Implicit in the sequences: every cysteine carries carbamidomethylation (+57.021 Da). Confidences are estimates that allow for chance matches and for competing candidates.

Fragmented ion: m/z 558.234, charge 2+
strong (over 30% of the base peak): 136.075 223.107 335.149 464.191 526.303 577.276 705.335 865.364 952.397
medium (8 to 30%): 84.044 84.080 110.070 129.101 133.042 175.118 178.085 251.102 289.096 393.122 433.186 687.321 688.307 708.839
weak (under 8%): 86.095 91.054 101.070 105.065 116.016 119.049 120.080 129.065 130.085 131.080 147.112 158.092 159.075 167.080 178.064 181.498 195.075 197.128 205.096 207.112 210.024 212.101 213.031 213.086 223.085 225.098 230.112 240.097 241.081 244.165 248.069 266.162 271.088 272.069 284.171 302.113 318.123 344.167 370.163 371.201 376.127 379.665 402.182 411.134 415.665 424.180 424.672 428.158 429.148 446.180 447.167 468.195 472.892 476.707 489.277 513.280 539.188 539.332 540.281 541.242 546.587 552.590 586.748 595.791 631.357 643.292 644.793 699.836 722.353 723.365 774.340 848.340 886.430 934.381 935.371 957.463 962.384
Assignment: YSCQIECR
Estimated confidence: secure
Calculated monoisotopic mass: 1114.4536 Da; Matched intensity: 67%
Labelled peaks:
ion	m/z
imm E-H2O	84.044
imm L/I	86.095
imm Q	101.070
imm C(cam)	133.042
imm Y	136.075
y1-NH3	158.092
y1	175.118
a2	223.107
int SC	248.069
b2	251.102
int CQ	289.096
y2-NH3	318.123
y2	335.149
y5-H2O++	344.167
int SCQ	376.127
b3-H2O	393.122
int CQI	402.182
b3	411.134
y6-H2O++	424.180
y6-NH3++	424.672
y6++	433.186
y3-H2O	446.180
y3-NH3	447.167
y3	464.191
y7++	476.707
b4	539.188
y4	577.276
y5-H2O	687.321
y5-NH3	688.307
y5	705.335
y6-NH3	848.340
y6	865.364
y7-H2O	934.381
y7-NH3	935.371
y7	952.397

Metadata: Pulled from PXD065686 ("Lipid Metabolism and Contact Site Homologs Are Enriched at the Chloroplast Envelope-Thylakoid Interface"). The sample was taken from Lathyrus oleraceus. Recorded for this sample: material: chloroplast membrane fraction; extract: sucrose gradient membrane fraction, in-gel tryptic digest. Enzymatic digestion was performed using trypsin. Measured on Orbitrap Eclipse.